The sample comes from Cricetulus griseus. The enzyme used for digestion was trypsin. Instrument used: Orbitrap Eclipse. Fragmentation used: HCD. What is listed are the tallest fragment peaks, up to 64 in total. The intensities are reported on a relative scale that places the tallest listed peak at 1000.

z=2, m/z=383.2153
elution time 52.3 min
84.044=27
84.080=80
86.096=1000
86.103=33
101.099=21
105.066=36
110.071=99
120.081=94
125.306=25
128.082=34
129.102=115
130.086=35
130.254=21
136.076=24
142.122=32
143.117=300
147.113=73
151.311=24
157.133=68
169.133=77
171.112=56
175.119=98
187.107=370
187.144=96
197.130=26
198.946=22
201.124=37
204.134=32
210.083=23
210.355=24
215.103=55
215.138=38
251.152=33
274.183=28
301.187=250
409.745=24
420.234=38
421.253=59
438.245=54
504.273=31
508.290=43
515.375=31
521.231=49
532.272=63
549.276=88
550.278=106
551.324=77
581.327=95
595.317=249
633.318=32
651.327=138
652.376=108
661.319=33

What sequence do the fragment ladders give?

Precursor (2+) at m/z 383.2153: neutral mass 764.416 Da.

y ladder (C-terminus first), start = water + proton (19.018):
y1 175.119: +156.101 = R
y2 274.183: +99.064 = V
y3 421.253: +147.070 = F
y4 508.290: +87.037 = S
y5 595.317: +87.027 = S
Subtract the last y ion from the whole peptide (MH+): 170.11 = a gap (could be A + V, or G + L/I, in either order)

Putting the steps together: <170.11>SSFVR. This is not a full sequence.

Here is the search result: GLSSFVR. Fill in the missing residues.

170.11 Da is GL, whose residues add up to 170.106.
Total: 764.418 Da calculated, 764.416 Da from the precursor.

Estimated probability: 0.95
Peak assignments: 86.10 (imm L/I) | 143.12 (a2) | 595.32 (y5) | 175.12 (y1) | 120.08 (imm F) | 421.25 (y3) | 171.11 (b2) | 508.29 (y4) | 201.12 (int LS) | 274.18 (y2)